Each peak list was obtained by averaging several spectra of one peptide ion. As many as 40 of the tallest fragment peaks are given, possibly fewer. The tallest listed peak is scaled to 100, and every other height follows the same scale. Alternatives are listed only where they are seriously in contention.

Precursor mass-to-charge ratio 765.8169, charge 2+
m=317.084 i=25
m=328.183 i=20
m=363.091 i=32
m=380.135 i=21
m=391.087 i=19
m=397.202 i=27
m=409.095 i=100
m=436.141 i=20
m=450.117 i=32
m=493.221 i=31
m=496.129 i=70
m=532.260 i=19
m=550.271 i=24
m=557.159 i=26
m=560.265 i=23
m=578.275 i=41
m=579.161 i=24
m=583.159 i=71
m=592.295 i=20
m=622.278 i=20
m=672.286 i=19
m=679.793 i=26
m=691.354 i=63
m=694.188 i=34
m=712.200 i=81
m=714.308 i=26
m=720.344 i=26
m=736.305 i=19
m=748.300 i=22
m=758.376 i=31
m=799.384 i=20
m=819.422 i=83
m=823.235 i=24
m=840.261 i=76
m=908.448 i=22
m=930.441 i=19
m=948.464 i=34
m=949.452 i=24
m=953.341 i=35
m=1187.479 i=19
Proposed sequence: VVESYLQESSC[Carbamidomethyl]DD, 99%
Mods: carbamidomethylation on C11
Elemental formula: C62H95N15O28S
Monoisotopic mass: 1529.6192 Da
Explained intensity: 70%
Residues whose order the peaks leave open: V1-E3, S4-Y5, C11-D13
Interpreted peaks: 328.183 (b3), 363.091 (SC[Carbamidomethyl]D internal), 380.135 (ESY internal), 391.087 (y3-H2O), 397.202 (b4-H2O), 409.095 (y3), 450.117 (SSC[Carbamidomethyl]D internal), 493.221 (ESYL internal), 496.129 (y4), 560.265 (b5-H2O), 578.275 (b5), 583.159 (y5), 691.354 (b6), 694.188 (y6-H2O), 712.200 (y6), 819.422 (b7), 823.235 (y7-NH3), 840.261 (y7), 930.441 (b8-H2O), 948.464 (b8), 949.452 (b8 iso1), 953.341 (y8)

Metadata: The sample originates from Zea mays. The fragments were produced by CID.